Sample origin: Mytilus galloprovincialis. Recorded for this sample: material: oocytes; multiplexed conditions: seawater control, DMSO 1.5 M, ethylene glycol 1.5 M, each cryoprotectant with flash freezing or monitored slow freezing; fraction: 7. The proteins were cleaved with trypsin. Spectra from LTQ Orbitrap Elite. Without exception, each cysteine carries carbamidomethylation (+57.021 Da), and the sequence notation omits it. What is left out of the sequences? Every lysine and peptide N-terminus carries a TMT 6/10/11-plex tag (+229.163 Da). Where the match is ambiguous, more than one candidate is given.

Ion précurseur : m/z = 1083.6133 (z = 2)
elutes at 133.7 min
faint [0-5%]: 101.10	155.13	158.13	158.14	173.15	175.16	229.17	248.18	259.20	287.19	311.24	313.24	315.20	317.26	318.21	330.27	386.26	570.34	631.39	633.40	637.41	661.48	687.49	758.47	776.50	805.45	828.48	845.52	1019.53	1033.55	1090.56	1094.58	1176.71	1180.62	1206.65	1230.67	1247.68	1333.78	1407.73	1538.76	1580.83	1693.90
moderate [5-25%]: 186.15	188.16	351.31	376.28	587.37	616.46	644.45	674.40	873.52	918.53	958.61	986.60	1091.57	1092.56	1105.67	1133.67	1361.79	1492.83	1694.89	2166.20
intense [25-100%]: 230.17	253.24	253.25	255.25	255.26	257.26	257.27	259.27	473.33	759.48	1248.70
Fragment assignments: 376.28 is y1, 473.33 is y2, 587.37 is y3, 674.40 is y4, 805.45 is y5, 918.53 is y6, 1033.55 is y7, 1180.62 is y8, 287.19 is b1, 644.45 is b2, 759.48 is b3, 873.52 is b4, 986.60 is b5, 1133.67 is b6, 1248.70 is b7, 1361.79 is b8, 1492.83 is b9, 1693.90 is b11, 570.34 is y3-NH3, 259.20 is a1, 616.46 is a2, 845.52 is a4, 958.61 is a5, 1105.67 is a6, 230.17 is intact tag, 1694.89 is b11 M+1
Best candidate: GKDNLFDLMSNPK [0.99]
Matched intensity: 40%
Bond coverage: 12 of 12
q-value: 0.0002
Protein match: Vitellogenin (MGAL_10B083961, A0A8B6F3S5)
Location: 1328-1340
Taxon: Mytilus galloprovincialis